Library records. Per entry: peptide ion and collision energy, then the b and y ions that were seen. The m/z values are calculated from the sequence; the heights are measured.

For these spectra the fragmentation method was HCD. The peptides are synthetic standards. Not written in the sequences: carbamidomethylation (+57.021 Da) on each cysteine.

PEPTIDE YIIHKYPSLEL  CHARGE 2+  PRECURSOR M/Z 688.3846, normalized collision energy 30
* 132.102[130] = y1
* 261.145[141] = y2
* 277.155[999] = b2
* 374.229[54] = y3
* 390.239[65] = b3
* 458.258[33] = b7^2+
* 493.769[445] = y8^2+
* 501.774[98] = b8^2+
* 527.298[304] = b4
* 550.311[597] = y9^2+
* 558.313[717] = y5
* 606.853[98] = y10^2+
* 622.837[619] = b10^2+
* 655.393[261] = b5
* 721.377[282] = y6
* 818.456[434] = b6
* 849.472[413] = y7
* 915.509[43] = b7
* 986.531[630] = y8
* 1002.541[87] = b8
* 1099.615[380] = y9
* 1115.625[206] = b9
* 1244.667[43] = b10

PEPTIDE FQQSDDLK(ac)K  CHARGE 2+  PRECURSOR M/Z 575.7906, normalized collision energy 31
* 147.113[250] = y1
* 276.134[669] = b2
* 317.218[420] = y2
* 404.193[100] = b3
* 430.302[210] = y3
* 502.256[40] = y8^2+
* 545.329[160] = y4
* 660.356[170] = y5
* 747.388[739] = y6
* 875.447[999] = y7
* 1003.505[60] = y8

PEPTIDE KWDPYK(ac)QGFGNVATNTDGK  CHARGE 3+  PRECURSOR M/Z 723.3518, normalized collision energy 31
* 147.113[40] = y1
* 204.134[140] = y2
* 319.161[100] = y3
* 420.209[100] = y4
* 430.208[390] = b3
* 430.719[80] = b6^2+
* 523.259[170] = b8^2+
* 534.252[170] = y5
* 625.304[40] = b10^2+
* 635.299[450] = y6
* 682.325[50] = b11^2+
* 690.325[130] = b5
* 706.337[999] = y7
* 731.859[100] = b12^2+
* 805.405[190] = y8
* 860.430[290] = b6
* 919.448[130] = y9
* 976.469[400] = y10
* 988.489[150] = b7
* 1045.510[190] = b8
* 1123.538[100] = y11
* 1180.559[140] = y12
* 1192.579[40] = b9
* 1249.600[70] = b10
* 1363.643[70] = b11

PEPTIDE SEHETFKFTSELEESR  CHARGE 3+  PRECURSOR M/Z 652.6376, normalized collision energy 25
* 217.082[150] = b2
* 262.151[500] = y2
* 354.141[275] = b3
* 391.194[275] = y3
* 430.201[75] = b7^2+
* 483.183[200] = b4
* 503.735[375] = b8^2+
* 520.236[525] = y4
* 554.259[575] = b9^2+
* 584.231[100] = b5
* 597.775[225] = b10^2+
* 613.307[175] = y10^2+
* 633.320[700] = y5
* 662.296[375] = b11^2+
* 686.841[225] = y11^2+
* 718.838[275] = b12^2+
* 731.299[325] = b6
* 737.365[500] = y12^2+
* 762.363[375] = y6
* 783.360[175] = b13^2+
* 801.886[800] = y13^2+
* 847.881[325] = b14^2+
* 849.395[999] = y7
* 859.394[125] = b7
* 870.415[450] = y14^2+
* 950.443[525] = y8
* 1097.511[275] = y9